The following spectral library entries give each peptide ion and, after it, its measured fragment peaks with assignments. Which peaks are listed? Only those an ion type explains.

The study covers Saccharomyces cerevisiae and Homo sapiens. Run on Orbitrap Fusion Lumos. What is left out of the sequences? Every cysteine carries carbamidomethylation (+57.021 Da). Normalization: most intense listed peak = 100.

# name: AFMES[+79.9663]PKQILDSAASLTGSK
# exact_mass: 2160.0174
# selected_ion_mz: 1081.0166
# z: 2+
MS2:
• 159.076 7% [SA internal]
• 226.156 8% [PK internal]
• 291.168 16% [y3]
• 392.215 31% [y4]
• 592.336 13% [y6]
• 663.370 17% [y7]
• 821.438 11% [y9]
• 901.419 11% [b8-H3PO4]
• 936.458 18% [y10]
• 1032.031 70% [parent-H3PO4++]
• 1032.531 100% [y11-NH3]
• 1049.549 14% [y11]
• 1162.635 14% [y12]
• 1242.625 10% [b11-H3PO4]
• 1290.701 12% [y13]
• 1400.690 8% [b13-H3PO4]
• 1515.841 11% [y15]
Reliability: 99%

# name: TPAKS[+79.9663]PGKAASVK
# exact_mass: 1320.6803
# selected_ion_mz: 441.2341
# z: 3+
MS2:
• 129.103 100% [y1-H2O]
• 130.087 35% [y1-NH3]
• 147.113 44% [y1]
• 171.113 34% [a2]
• 199.108 15% [b2]
• 297.193 21% [PAK internal]
• 379.233 59% [y8++]
• 404.251 14% [y4]
• 407.553 99% [y12+++]
• 408.577 24% [parent-H3PO4+++]
• 413.744 24% [y9-H3PO4++]
• 467.263 10% [b5-H3PO4]
• 475.289 41% [y5]
• 477.791 17% [y10-H3PO4++]
• 513.310 43% [y11-H3PO4++]
• 526.780 13% [y10++]
• 561.838 23% [y12-H3PO4++]
• 562.299 31% [y11++]
• 603.386 11% [y6]
• 610.826 25% [y12++]
• 660.406 15% [y7]
• 757.458 44% [y8]
• 826.480 35% [y9-H3PO4]
Reliability: 99%

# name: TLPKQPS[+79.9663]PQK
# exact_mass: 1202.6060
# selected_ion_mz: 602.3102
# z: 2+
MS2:
• 129.103 65% [y1-H2O]
• 130.087 9% [y1-NH3]
• 147.113 19% [y1]
• 187.145 100% [a2]
• 215.140 26% [b2]
• 226.156 27% [PK internal]
• 354.215 25% [y3-H2O]
• 372.226 22% [y3]
• 446.258 97% [y8-H3PO4++]
• 495.247 85% [y8++]
• 538.302 35% [y5-H3PO4]
• 553.324 25% [parent-H3PO4++]
• 568.350 8% [b5]
• 636.279 24% [y5]
• 666.361 8% [y6-H3PO4]
• 794.455 9% [y7-H3PO4]
• 891.511 56% [y8-H3PO4]
• 989.487 51% [y8]
Reliability: 98%